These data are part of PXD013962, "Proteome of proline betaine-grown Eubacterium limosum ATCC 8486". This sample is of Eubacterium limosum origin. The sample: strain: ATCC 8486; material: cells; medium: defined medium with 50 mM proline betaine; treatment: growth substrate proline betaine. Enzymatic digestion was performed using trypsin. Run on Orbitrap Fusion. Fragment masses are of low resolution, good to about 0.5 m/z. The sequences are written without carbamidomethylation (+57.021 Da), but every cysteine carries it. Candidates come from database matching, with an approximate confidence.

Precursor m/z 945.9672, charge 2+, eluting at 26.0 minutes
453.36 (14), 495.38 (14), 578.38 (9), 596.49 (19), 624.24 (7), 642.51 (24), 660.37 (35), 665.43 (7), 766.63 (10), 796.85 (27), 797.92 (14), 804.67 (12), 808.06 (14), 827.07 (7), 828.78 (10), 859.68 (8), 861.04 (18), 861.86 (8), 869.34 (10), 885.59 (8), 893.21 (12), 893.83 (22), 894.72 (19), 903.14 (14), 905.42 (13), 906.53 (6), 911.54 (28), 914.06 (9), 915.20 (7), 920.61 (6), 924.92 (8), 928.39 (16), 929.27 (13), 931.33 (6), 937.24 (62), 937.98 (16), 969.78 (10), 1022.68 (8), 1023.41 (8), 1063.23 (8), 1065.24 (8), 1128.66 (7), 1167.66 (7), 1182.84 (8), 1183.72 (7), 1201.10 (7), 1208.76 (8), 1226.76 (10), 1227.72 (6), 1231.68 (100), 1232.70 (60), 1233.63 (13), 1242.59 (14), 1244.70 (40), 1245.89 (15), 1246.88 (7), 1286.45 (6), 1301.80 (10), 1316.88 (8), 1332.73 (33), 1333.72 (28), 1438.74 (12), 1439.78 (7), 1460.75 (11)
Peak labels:
1231.68  y12
1332.73  y13
1460.75  y15
804.67  y16++
861.04  y17++
660.37  b7
1128.66  b12
642.51  b7-H2O
937.24  precursor-H2O++
1232.70  y12 iso1
1333.72  y13 iso1
Peptide candidates:
* GILM[Oxidation]GATPANADAM[Oxidation]VEVAK: 0.90
Chemical formula: C79H135N21O28S2
Explained intensity: 39%